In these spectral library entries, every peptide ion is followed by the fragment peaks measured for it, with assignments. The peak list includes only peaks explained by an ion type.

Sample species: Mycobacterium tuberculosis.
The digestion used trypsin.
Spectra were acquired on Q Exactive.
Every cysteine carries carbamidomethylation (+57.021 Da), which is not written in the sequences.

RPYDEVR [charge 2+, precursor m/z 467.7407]
	112.087 <367> "imm(R-NH3)"
	157.108 <337> "y1-H2O"
	158.092 <286> "y1-NH3"
	175.118 <811> "y1"
	274.189 <999> "y2"
	403.227 <354> "y3"
	515.230 <262> "b4-NH3"
	661.297 <593> "b5"
	778.371 <792> "y6"
Certainty: near certain

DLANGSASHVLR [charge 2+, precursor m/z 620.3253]
	158.092 <218> "y1-NH3"
	175.118 <765> "y1"
	186.087 <146> "internal AN"
	201.123 <999> "a2"
	229.119 <432> "b2"
	288.201 <136> "y2"
	611.371 <150> "y5"
	826.441 <265> "y8"
	940.485 <256> "y9"
	1011.526 <165> "y10"
	1065.505 <200> "b11"
Certainty: near certain

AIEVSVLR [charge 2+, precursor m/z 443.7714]
	157.135 <999> "a2"
	175.118 <296> "y1"
	185.129 <282> "b2"
	474.301 <179> "y4"
	573.366 <286> "y5"
	702.409 <639> "y6"
Certainty: near certain

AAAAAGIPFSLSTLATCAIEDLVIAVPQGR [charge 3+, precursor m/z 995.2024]
	143.081 <42> "b2"
	175.118 <51> "y1"
	214.119 <78> "b3"
	226.118 <92> "internal PQ"
	232.142 <58> "y2"
	242.149 <34> "internal AGI"
	271.139 <58> "internal AAAG"
	285.158 <135> "b4"
	313.185 <37> "internal AAGI"
	339.204 <48> "internal AGIP"
	356.188 <84> "b5"
	358.159 <48> "internal IED"
	385.216 <53> "a6"
	413.215 <339> "b6"
	440.224 <76> "y4-NH3"
	457.253 <999> "y4"
	498.306 <154> "a7"
	508.283 <78> "b7-H2O"
	526.292 <297> "b7"
	556.323 <338> "y5"
	627.354 <398> "y6"
	740.443 <377> "y7"
	839.501 <233> "y8"
	952.583 <63> "y9"
	1196.644 <111> "y11"
	1309.758 <40> "y12"
	1540.795 <43> "y14"
	1641.866 <58> "y15"
	1712.869 <45> "y16"
Certainty: near certain